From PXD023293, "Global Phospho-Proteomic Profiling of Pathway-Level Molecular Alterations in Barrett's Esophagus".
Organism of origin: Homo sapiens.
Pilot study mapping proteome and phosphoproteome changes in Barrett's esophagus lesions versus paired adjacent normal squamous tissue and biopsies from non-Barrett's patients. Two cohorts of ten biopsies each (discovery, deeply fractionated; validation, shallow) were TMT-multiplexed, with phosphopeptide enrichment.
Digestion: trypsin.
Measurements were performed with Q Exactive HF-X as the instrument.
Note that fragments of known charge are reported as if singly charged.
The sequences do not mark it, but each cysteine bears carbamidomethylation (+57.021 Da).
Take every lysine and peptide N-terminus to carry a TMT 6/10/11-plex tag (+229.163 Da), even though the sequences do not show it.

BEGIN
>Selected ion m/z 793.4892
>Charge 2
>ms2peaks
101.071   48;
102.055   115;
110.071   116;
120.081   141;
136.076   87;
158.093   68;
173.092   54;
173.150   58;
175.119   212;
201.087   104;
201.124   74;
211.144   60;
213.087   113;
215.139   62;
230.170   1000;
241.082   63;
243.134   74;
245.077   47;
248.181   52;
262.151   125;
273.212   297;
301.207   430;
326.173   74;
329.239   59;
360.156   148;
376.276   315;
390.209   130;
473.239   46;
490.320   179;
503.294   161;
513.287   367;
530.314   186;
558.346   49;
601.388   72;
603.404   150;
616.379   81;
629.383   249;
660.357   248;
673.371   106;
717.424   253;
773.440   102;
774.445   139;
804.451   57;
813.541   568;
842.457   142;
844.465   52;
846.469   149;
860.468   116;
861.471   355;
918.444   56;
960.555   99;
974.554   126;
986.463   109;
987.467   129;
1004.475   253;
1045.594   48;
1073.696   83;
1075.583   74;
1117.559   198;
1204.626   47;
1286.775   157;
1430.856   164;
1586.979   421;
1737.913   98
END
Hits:
1. APDFLPLLNK [high, 99%]
Mods: only the fixed ones; Chemical formula: C70[13C]8H126N14[15N]2O18; Calculated monoisotopic mass: 1584.9645 Da; Share of listed intensity explained: 41%; Protein's organism: Homo sapiens; Neutral mass: 1584.964 Da; Residues whose order the peaks leave open: P2-D3, P6-L7
Matched peaks: 230.170 whole tag, 813.541 y5, 301.207 b1, 513.287 b3, 376.276 y1, 273.212 a1, 660.357 b4, 490.320 y2, 603.404 y3, 360.156 PDF internal, 120.081 imm. F, 773.440 b5, 1073.696 y7, 473.239 PDFL internal